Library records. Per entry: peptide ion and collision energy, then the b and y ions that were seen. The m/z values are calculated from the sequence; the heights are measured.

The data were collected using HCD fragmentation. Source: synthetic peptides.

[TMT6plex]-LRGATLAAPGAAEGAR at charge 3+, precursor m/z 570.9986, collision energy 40
175.119(540) "y1"
246.156(20) "y2"
250.181(40) "b2^2"
278.692(20) "b3^2"
303.178(350) "y3"
343.254(50) "b1"
364.688(380) "y8^2"
364.734(200) "b5^2"
421.276(390) "b6^2"
432.220(110) "y4"
456.795(730) "b7^2"
492.314(330) "b8^2"
499.355(40) "b2"
503.257(210) "y5"
540.840(20) "b9^2"
569.351(240) "b10^2"
574.294(230) "y6"
604.869(120) "b11^2"
631.316(930) "y7"
640.388(60) "b12^2"
704.909(20) "b13^2"
728.369(1000) "y8"
733.420(20) "b14^2"
799.406(180) "y9"
841.546(210) "b6"
870.443(130) "y10"
912.583(340) "b7"
983.620(240) "b8"
1084.575(20) "y12"
1212.633(30) "y14"

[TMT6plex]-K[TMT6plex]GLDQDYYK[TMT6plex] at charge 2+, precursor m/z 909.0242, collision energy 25
376.276(220) "y1"
539.339(90) "y2"
558.327(120) "b6^2"
587.428(220) "b1"
702.402(1000) "y3"
721.390(40) "b8^2"
757.534(70) "b3"
817.429(50) "y4"
872.561(810) "b4"
945.488(720) "y5"
1000.619(40) "b5"
1060.515(80) "y6"
1115.646(940) "b6"
1230.620(280) "y8"
1278.709(120) "b7"
1441.773(130) "b8"

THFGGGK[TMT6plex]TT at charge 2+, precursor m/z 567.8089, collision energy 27
239.114(560) "b2"
386.182(230) "b3"
443.204(40) "b4"
448.756(40) "y7^2"
457.756(40) "b7^2"
500.225(20) "b5"
508.280(70) "b8^2"
517.285(150) "y8^2"
635.393(20) "y4"
692.414(90) "y5"
749.435(490) "y6"
896.504(1000) "y7"

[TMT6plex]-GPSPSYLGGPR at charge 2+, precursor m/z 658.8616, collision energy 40
175.119(337) "y1"
272.172(233) "y2"
287.192(1000) "b1"
329.193(186) "y3"
384.244(81) "b2"
386.215(302) "y4"
423.727(35) "y8^2"
467.243(12) "y9^2"
471.276(512) "b3"
499.299(140) "y5"
655.361(488) "b5"
662.362(93) "y6"
749.394(81) "y7"
818.425(442) "b6"
846.447(314) "y8"
931.509(151) "b7"
933.479(93) "y9"
988.530(151) "b8"
1030.532(267) "y10"
1045.552(116) "b9"

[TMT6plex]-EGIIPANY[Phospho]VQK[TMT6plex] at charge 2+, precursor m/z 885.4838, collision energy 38
359.213(230) "b1"
376.276(350) "y1"
416.234(440) "b2"
504.334(240) "y2"
529.318(1000) "b3"
564.786(30) "y7^2"
603.403(100) "y3"
642.402(630) "b4"
739.455(10) "b5"
810.492(40) "b6"
924.535(40) "b7"
960.475(50) "y5"
1128.565(270) "y7"
1167.565(20) "b8"
1241.649(30) "y8"
1411.755(20) "y10"

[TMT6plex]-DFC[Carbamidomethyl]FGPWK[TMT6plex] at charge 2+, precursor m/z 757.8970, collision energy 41
345.197(1000) "b1"
376.276(610) "y1"
492.266(320) "b2"
562.355(110) "y2"
652.296(690) "b3"
659.408(430) "y3"
716.429(480) "y4"
799.365(260) "b4"
856.386(420) "b5"
863.498(170) "y5"
953.439(50) "b6"
1023.528(100) "y6"
1139.518(40) "b7"
1170.597(90) "y7"

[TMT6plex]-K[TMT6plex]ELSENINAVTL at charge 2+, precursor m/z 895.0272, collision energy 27
233.150(40) "y2"
580.340(40) "b6^2"
636.882(90) "b7^2"
693.903(230) "b8^2"
729.422(750) "b9^2"
778.956(1000) "b10^2"
829.480(360) "b11^2"
1159.672(10) "b6"
1272.756(20) "b7"
1386.799(10) "b8"
1457.836(10) "b9"

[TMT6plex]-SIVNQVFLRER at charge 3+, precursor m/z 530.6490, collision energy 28
175.119(750) "y1"
430.286(250) "b2"
529.355(500) "b3"
643.398(250) "b4"
708.414(1000) "b10^2"
771.456(250) "b5"

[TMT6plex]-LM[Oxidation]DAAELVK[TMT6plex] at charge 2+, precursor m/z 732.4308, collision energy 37
343.254(540) "b1"
376.276(1000) "y1"
475.344(430) "y2"
490.290(50) "b2"
588.428(390) "y3"
605.317(180) "b3"
676.354(70) "b4"
717.471(220) "y4"
747.391(70) "b5"
788.508(210) "y5"
859.545(460) "y6"
876.433(140) "b6"
974.572(160) "y7"
989.518(70) "b7"
1088.586(50) "b8"
1121.607(20) "y8"

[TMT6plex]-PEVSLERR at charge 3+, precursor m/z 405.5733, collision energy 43
166.114(280) "y2^2"
175.119(1000) "y1"
230.635(20) "y3^2"
287.177(40) "y4^2"
327.223(30) "b1"
330.693(60) "y5^2"
331.220(100) "y2"
380.227(130) "y6^2"
444.749(40) "y7^2"
456.266(940) "b2"
460.263(40) "y3"
555.334(180) "b3"
573.347(30) "y4"
642.366(120) "b4"
660.379(50) "y5"
759.447(20) "y6"
884.493(20) "b6"
888.490(20) "y7"

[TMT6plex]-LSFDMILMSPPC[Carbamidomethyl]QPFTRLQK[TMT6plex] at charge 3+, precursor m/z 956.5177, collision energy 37
343.254(460) "b1"
376.276(280) "y1"
430.286(310) "b2"
504.334(90) "y2"
559.848(110) "y7^2"
577.355(100) "b3"
617.418(100) "y3"
623.877(40) "y8^2"
692.382(1000) "b4"
752.419(190) "y10^2"
773.519(20) "y4"
800.945(860) "y11^2"
823.422(770) "b5"
844.461(300) "y12^2"
874.567(20) "y5"
909.981(120) "y13^2"
936.506(620) "b6"
966.523(150) "y14^2"
1023.065(40) "y15^2"
1049.590(400) "b7"
1088.586(50) "y16^2"
1118.688(200) "y7"
1180.631(140) "b8"
1246.747(40) "y8"
1263.149(30) "y19^2"
1267.663(140) "b9"
1406.778(20) "y9"
1503.830(80) "y10"
1600.883(140) "y11"
1687.915(40) "y12"